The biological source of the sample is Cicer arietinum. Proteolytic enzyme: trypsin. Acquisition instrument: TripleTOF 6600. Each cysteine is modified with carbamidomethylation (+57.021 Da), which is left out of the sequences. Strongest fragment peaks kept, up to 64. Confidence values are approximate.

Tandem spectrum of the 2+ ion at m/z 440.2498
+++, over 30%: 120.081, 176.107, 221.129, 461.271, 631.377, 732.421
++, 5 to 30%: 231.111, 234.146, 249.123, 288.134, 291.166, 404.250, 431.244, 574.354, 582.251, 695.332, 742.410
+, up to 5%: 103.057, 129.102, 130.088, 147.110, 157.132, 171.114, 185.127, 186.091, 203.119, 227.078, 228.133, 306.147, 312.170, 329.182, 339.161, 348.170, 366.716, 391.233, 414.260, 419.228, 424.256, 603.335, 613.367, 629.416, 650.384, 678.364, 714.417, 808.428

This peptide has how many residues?
Number of residues: 9.

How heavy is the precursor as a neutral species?
The value is 878.485 Da, the product of (m/z − 1.00728) and 2.

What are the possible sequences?
FTGIGIGSK
Reliability: 0.99

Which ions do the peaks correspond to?
y7 (631.377); y8 (732.421); immonium F (120.081); a2 (221.129); y5 (461.271); b2 (249.123); p-H2O^2+ (431.244); y3 (291.166); y6 (574.354); b3-H2O (288.134); y4 (404.250); y2 (234.146); b2-H2O (231.111); y8-H2O (714.417); a4 (391.233); y1-H2O (129.102); GI internal (171.114); y1-NH3 (130.088); GIG internal (228.133); b3 (306.147); b4 (419.228); y7-H2O (613.367); y1 (147.110); TGIG internal (329.182); y8^2+ (366.716)

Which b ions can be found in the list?
b2, b3 and b4.

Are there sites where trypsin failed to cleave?
No.

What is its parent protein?
Uncharacterized GPI-anchored protein At3g06035-like (LOC101504563, A0A1S2YX46), residues 141 to 149.